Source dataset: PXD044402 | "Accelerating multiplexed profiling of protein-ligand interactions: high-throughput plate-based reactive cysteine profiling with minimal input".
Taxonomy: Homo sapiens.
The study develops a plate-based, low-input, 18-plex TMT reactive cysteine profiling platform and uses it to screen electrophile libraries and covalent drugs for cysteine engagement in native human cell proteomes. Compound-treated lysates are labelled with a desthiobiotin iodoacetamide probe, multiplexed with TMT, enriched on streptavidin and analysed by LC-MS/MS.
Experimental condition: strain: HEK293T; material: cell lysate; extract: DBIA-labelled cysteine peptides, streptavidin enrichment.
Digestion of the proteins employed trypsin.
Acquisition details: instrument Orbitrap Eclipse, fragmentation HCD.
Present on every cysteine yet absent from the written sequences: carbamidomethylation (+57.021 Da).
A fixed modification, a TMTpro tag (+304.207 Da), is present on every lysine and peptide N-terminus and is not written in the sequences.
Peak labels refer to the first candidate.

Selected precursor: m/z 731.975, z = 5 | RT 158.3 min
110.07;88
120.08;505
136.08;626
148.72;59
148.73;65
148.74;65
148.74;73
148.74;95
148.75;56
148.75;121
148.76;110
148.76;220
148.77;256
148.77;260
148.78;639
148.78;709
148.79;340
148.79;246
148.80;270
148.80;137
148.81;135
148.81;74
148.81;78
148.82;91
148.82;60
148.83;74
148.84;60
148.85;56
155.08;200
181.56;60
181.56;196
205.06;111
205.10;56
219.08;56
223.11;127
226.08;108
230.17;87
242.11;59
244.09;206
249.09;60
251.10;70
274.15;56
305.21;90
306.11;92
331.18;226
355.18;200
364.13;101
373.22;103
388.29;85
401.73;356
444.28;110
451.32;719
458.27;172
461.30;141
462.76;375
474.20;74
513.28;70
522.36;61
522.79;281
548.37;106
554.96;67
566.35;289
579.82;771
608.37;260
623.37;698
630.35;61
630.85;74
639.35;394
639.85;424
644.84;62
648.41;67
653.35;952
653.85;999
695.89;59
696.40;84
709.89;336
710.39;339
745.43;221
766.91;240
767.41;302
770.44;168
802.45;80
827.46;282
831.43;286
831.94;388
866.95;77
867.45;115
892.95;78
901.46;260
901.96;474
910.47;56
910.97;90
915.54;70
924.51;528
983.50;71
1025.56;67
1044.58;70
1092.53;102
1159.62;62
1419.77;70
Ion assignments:
y1+ +K 451.32
y2+ +D 566.35
y3+ +G 623.37
y4+ +F 770.44
y5+ +G 827.46
y6+ +P 924.51
y6++ 462.76
y7+ +T 1025.56
y7++ 513.28
b2+ +GV 461.30
b3+ +F 608.37
b4+ +H 745.43
b4++ 373.22
b5+ +G 802.45
b5++ 401.73
b6+ +I 915.54
b6++ 458.27
b7+ +E 1044.58
b7++ 522.79
b8++ +N 579.82
b9++ +F 653.35
b10++ +I 709.89
b11++ +N 766.91
b12++ +E 831.43
b13++ +A 866.95
b14++ +S 910.47
b9-NH3++ 644.84
b14-H2O++ 901.46
b15-NH3++ 983.50
b17-NH3++ 1092.53
PG internal 155.08
GM[+15.9949] internal 205.06
GF internal 205.10
MS internal 219.08
SY-CO internal 223.11
EN-H2O internal 226.08
EN internal 244.09
M[+15.9949]T internal 249.09
SY internal 251.10
GM[+15.9949]T internal 306.11
PGFGD internal 474.20
H immonium 110.07
F immonium 120.08
Y immonium 136.08
tag ion 305.21
b9++ 13C 653.85
b10++ 13C 710.39
b11++ 13C 767.41
b12++ 13C 831.94
b13++ 13C 867.45
b14-H2O++ 13C 901.96
b14++ 13C 910.97
Top hit: GVFHGIENFINEASYMSILGM[+15.9949]TPGFGDK [tentative]; or GVFHGIENFINEASYM[+15.9949]SILGMTPGFGDK [tentative]
The doubt is over which residue is modified.
Measured neutral mass: 3654.839 Da